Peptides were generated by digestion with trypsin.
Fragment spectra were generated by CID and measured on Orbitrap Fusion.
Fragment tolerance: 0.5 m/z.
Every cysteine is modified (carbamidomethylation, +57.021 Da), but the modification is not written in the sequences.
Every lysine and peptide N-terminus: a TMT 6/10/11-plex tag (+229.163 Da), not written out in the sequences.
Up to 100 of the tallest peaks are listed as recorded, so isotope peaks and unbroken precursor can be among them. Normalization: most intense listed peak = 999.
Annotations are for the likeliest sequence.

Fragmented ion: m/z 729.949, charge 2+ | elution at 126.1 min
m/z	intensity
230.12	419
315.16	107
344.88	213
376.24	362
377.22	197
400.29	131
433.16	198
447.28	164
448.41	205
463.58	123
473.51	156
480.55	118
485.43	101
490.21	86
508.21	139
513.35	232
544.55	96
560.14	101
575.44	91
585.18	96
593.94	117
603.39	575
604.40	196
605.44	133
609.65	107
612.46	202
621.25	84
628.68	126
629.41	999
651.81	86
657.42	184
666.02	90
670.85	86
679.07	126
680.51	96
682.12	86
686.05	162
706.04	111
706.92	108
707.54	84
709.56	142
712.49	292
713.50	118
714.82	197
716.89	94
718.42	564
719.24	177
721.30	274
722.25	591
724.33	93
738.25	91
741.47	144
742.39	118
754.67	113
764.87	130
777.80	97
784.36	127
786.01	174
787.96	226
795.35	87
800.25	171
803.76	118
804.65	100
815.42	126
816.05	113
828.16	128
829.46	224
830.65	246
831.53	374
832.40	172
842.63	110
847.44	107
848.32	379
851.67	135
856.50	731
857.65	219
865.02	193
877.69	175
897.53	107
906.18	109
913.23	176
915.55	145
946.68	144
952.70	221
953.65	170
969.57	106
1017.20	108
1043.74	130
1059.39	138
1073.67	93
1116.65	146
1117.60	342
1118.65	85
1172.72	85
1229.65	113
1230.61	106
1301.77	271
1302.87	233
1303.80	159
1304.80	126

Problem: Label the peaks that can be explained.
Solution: y1 376.24, y2 490.21, y3 603.39, y4 718.42, y5 847.44, y8 1116.65, b2 400.29, b3 513.35, b4 612.46, b5 741.47, b6 856.50, b7 969.57, y5-H2O 829.46, a1 315.16, a3 485.43, y3 isotope 604.40, y4 isotope 719.24, b6 isotope 857.65

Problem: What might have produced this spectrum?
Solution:
1. IGLVEDLNK (99%)

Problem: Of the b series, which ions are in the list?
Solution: b2, b3, b4, b5, b6 and b7.